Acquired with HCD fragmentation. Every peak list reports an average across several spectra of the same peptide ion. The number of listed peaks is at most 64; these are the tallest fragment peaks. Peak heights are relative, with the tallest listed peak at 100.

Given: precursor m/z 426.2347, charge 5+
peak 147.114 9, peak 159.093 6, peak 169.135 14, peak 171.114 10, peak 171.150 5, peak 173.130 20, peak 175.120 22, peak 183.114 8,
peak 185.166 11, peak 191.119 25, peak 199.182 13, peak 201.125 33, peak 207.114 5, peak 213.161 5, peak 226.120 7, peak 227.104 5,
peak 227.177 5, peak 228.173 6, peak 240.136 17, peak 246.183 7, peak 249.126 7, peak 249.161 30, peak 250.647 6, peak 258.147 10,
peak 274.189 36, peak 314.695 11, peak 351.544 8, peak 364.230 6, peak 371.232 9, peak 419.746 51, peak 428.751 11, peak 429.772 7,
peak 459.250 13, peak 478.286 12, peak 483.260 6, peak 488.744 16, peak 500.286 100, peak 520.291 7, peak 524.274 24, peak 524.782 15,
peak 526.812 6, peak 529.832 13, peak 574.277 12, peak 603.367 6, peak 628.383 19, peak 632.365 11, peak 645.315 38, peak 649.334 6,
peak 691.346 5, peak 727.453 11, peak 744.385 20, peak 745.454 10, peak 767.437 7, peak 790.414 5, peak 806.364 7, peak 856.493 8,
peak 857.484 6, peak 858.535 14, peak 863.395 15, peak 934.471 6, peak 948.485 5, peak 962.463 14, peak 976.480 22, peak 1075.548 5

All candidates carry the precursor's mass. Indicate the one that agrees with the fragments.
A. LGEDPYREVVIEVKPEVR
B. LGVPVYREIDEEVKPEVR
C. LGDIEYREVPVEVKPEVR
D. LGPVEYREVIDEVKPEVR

Which one? C, LGDIEYREVPVEVKPEVR. Match counts for b and y ions: 11 for A, 11 for B, 17 for C and 11 for D.

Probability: 99%
Peak annotations:
  175.120 y1
  274.189 y2
  500.286 y4
  250.647 y4²⁺
  628.383 y5
  314.695 y5²⁺
  727.453 y6
  364.230 y6²⁺
  856.493 y7
  428.751 y7²⁺
  478.286 y8²⁺
  526.812 y9²⁺
  351.544 y9³⁺
  171.114 b2
  976.480 b8
  488.744 b8²⁺
  1075.548 b9
  483.260 y4-NH3
  419.746 y7-H2O²⁺
  258.147 a3
  948.485 a8
  227.104 int. PE
  228.173 int. VK
  857.484 y7 isotope